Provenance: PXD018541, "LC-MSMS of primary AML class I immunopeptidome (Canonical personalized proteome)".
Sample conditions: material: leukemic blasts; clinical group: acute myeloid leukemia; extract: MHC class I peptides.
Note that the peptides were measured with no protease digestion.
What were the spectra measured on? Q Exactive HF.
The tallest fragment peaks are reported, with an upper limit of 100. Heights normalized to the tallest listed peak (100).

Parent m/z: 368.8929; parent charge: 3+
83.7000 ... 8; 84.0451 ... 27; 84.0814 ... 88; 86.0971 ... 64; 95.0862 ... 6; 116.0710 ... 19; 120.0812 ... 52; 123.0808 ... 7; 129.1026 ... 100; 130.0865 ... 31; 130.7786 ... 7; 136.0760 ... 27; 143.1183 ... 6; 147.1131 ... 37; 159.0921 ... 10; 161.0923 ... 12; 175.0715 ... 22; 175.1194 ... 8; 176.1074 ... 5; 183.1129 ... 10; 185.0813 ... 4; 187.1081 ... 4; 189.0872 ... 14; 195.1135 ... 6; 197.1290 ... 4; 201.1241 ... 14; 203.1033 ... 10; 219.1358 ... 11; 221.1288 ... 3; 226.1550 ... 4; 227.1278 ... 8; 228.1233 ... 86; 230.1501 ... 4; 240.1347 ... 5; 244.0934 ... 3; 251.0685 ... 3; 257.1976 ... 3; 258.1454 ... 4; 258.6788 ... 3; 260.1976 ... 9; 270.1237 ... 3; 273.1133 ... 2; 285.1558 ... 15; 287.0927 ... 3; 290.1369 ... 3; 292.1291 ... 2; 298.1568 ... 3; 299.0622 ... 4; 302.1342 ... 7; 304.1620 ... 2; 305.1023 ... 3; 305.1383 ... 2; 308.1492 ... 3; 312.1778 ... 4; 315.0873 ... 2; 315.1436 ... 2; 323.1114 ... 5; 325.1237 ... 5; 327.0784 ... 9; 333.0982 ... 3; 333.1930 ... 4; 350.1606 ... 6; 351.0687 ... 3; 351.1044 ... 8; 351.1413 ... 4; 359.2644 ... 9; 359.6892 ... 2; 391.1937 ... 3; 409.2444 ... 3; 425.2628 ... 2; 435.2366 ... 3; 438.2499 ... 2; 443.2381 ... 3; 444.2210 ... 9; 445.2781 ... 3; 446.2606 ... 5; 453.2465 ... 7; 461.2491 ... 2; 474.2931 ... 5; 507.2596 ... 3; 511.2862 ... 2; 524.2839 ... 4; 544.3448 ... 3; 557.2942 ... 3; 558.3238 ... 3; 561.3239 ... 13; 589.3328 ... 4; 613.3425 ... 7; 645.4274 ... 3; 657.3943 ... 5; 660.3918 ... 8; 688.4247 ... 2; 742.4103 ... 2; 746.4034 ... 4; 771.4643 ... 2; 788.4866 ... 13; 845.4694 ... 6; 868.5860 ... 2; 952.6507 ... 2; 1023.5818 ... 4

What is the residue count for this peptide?
10 residues in total.

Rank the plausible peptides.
{"STKKVSDVLK": "99%"}

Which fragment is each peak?
147.1131 y1, 260.1976 y2, 359.2644 y3, 474.2931 y4, 561.3239 y5, 660.3918 y6, 788.4866 y7, 189.0872 b2, 159.0921 b3 2+, 445.2781 b4, 544.3448 b5, 746.4034 b7, 845.4694 b8, 129.1026 y1-H2O, 130.0865 y1-NH3, 771.4643 y7-NH3, 161.0923 a2, 302.1342 internal VSD, 84.0814 K-NH3 immonium, 86.0971 L/I immonium

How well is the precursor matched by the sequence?
+1.7 ppm, based on a calculated m/z of 368.8923.

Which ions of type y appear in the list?
y1, y2, y3, y4, y5, y6 and y7.

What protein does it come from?
Diacylglycerol kinase alpha (DGKA, P23743), residues 23 to 32.